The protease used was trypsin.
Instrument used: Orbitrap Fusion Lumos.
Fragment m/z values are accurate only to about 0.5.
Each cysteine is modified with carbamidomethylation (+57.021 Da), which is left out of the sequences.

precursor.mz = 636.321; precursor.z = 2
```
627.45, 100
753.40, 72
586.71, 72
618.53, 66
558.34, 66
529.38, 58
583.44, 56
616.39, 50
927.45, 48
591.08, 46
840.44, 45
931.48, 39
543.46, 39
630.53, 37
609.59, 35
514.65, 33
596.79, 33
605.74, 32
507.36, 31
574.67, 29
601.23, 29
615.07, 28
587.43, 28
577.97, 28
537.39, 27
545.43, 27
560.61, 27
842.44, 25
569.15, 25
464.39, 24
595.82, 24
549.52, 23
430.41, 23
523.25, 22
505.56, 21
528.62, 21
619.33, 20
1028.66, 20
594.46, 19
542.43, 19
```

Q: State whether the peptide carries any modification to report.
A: None to report.

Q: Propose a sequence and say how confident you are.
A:
  VGSTSSHADAIAR 0.99

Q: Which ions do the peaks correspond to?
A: 627.45 -> parent-H2O^2; 753.40 -> y7; 586.71 -> y12^2; 558.34 -> y11^2; 616.39 -> y6; 927.45 -> y9; 840.44 -> y8; 577.97 -> y12-H2O^2; 545.43 -> y5; 842.44 -> b9; 464.39 -> y9^2; 549.52 -> b12^2 or y11-H2O^2; 430.41 -> y4; 1028.66 -> y10

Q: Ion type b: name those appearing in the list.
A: b9.

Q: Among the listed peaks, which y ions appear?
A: y4, y5, y6, y7, y8, y9, y10, y11 and y12.

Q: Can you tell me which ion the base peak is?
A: m/z 627.45 represents parent-H2O^2, namely the whole peptide after loss of water.

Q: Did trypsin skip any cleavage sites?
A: The peptide contains none.